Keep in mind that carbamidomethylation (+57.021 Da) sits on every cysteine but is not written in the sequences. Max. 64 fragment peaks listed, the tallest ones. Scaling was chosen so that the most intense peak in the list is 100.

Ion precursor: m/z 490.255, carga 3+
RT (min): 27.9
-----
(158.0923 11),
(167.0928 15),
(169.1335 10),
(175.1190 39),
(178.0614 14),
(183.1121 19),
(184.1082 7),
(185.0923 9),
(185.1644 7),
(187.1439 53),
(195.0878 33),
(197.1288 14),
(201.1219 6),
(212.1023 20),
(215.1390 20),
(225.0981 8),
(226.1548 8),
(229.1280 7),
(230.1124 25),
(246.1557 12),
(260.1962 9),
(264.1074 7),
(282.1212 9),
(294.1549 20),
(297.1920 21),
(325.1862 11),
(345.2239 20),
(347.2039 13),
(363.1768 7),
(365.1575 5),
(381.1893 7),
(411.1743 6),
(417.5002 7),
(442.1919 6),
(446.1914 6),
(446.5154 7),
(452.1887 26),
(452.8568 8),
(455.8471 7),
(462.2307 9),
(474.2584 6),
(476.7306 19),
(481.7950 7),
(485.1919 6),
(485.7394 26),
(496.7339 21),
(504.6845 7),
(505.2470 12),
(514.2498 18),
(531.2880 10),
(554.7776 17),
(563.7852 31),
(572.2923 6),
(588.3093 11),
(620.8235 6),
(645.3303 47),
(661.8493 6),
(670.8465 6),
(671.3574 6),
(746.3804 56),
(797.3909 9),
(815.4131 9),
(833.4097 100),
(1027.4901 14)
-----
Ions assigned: 175.12 y1, 246.16 y2, 345.22 y3, 531.29 y5, 588.31 y6, 645.33 y7, 746.38 y8, 833.41 y9, 485.74 y10^2, 1027.49 y11, 514.25 y11^2, 563.79 y12^2, 670.85 y14^2, 230.11 b3, 158.09 y1-NH3, 229.13 y2-NH3, 476.73 y10-H2O^2, 505.25 y11-H2O^2, 554.78 y12-H2O^2, 661.85 y14-H2O^2, 212.10 b3-H2O, 325.19 b4-H2O, 167.09 int GH-CO, 187.14 int TL-CO, 195.09 int GH, 197.13 int TL-H2O, 215.14 int TL, 225.10 int HS, 264.11 int GHS-H2O, 282.12 int GHS, 294.15 int VGH, 381.19 int VGHS
Proposed peptides:
#1 GATLVGHSTGGGEVAR: 0.99
Elemental formula: C60H101N21O22
Cleavages seen: 13 of 15
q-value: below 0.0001
Precursor neutral mass: 1467.743 Da
Order taken from the database: G1-A2, G12-E13

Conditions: Sample source (organism): Cupriavidus metallidurans CH34. Conditions of this sample: medium: Tris-buffered mineral salt medium with sodium gluconate. The digestion used trypsin. MS instrument: Orbitrap Exploris 480 | fragmentation: HCD.